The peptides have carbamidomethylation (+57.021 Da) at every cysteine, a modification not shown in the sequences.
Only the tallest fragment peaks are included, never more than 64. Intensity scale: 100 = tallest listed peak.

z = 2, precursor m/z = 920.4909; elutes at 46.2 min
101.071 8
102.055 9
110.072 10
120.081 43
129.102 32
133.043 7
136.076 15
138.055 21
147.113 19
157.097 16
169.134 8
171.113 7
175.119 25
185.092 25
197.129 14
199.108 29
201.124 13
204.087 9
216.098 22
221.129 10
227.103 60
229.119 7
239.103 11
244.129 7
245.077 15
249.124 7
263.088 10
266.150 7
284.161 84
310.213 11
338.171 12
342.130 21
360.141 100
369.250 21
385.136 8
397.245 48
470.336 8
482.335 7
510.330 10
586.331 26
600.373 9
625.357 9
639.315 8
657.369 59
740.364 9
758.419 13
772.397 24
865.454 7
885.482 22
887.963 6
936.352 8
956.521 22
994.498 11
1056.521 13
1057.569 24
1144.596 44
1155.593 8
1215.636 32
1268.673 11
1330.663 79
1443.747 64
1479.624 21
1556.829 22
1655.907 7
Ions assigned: 175.12 y(1) | 586.33 y(5) | 657.37 y(6) | 772.40 y(7) | 885.48 y(8) | 956.52 y(9) | 1057.57 y(10) | 1144.60 y(11) | 1215.64 y(12) | 1330.66 y(13) | 1443.75 y(14) | 1556.83 y(15) | 1655.91 y(16) | 185.09 b(2) | 284.16 b(3) | 397.25 b(4) | 510.33 b(5) | 625.36 b(6) | 266.15 b(3)-H2O | 157.10 a(2) | 369.25 a(4) | 482.34 a(5) | 169.13 int. PV-CO | 197.13 int. PV | 201.12 int. ID-CO | 229.12 int. ID | 310.21 int. PVI
Leading candidate: SPVIIDASTAIDAPSNLR (very high, 99%)
Formula: C79H134N22O28
Intensity explained: 54%
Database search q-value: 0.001
Species: Mus musculus
Neutral mass: 1838.967 Da
Termini: one end was not made by the enzyme

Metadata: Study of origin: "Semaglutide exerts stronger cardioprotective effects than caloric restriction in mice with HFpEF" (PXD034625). The sample was prepared from Mus musculus. Digestion: trypsin. For these spectra the fragmentation method was HCD.